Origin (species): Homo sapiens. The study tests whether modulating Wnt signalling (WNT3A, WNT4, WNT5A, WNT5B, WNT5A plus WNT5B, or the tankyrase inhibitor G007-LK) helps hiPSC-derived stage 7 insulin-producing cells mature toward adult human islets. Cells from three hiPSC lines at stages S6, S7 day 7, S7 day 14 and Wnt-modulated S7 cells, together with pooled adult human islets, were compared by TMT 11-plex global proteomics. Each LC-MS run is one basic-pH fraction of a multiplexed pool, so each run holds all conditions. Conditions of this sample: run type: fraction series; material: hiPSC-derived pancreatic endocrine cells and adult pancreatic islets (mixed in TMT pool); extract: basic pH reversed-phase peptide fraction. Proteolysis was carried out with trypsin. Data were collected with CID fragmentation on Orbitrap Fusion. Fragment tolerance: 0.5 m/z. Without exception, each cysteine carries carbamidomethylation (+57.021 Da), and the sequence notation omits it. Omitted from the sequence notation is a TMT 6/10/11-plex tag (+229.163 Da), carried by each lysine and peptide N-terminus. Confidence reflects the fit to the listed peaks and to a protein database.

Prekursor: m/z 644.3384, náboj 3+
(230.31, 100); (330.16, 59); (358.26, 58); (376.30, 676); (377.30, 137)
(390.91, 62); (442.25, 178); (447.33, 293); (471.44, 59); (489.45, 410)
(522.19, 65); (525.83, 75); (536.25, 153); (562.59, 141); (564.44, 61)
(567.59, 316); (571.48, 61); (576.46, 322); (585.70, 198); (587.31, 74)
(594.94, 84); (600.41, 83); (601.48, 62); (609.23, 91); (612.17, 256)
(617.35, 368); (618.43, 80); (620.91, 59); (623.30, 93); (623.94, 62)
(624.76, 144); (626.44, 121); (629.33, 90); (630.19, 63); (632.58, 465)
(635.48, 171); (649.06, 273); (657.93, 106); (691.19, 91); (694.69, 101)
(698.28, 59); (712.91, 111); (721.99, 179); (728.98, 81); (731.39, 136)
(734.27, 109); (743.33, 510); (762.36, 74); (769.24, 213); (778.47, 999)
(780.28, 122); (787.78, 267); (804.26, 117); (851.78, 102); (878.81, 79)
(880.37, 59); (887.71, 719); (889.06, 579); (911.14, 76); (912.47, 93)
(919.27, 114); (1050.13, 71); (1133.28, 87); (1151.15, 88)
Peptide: SNMEIDMTYQLK
Confidence in the match: 0.99
PTMs: only the fixed ones | Calculated monoisotopic mass: 1929.9946 Da | Mass error: -0.6 ppm | Matched intensity: 43% | Bonds covered: 8 of 11 | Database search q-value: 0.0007 | Taxon: Homo sapiens
Peak identities:
(230.31, 100) unknown; (330.16, 59) unknown; (358.26, 58) y1-H2O; (376.30, 676) y1; (377.30, 137) y1 13C
(390.91, 62) y4^2; (442.25, 178) unknown; (447.33, 293) unknown; (471.44, 59) y2-H2O; (489.45, 410) y2
(522.19, 65) unknown; (525.83, 75) b7^2; (536.25, 153) unknown; (562.59, 141) unknown; (564.44, 61) y7^2
(567.59, 316) b8-H2O^2; (571.48, 61) unknown; (576.46, 322) b8^2; (585.70, 198) unknown; (587.31, 74) unknown
(594.94, 84) unknown; (600.41, 83) y3-NH3; (601.48, 62) unknown; (609.23, 91) unknown; (612.17, 256) unknown
(617.35, 368) y3; (618.43, 80) y3 13C; (620.91, 59) y8^2; (623.30, 93) unknown; (623.94, 62) unknown
(624.76, 144) unknown; (626.44, 121) unknown; (629.33, 90) unknown; (630.19, 63) unknown; (632.58, 465) unknown
(635.48, 171) unknown; (649.06, 273) b9-H2O^2; (657.93, 106) b9^2; (691.19, 91) b4; (694.69, 101) unknown
(698.28, 59) unknown; (712.91, 111) b10-H2O^2; (721.99, 179) b10^2; (728.98, 81) unknown; (731.39, 136) unknown
(734.27, 109) unknown; (743.33, 510) unknown; (762.36, 74) y4-H2O; (769.24, 213) unknown; (778.47, 999) b11^2
(780.28, 122) y4; (787.78, 267) unknown; (804.26, 117) b5; (851.78, 102) unknown; (878.81, 79) unknown
(880.37, 59) unknown; (887.71, 719) unknown; (889.06, 579) unknown; (911.14, 76) unknown; (912.47, 93) unknown
(919.27, 114) b6; (1050.13, 71) unknown; (1133.28, 87) unknown; (1151.15, 88) unknown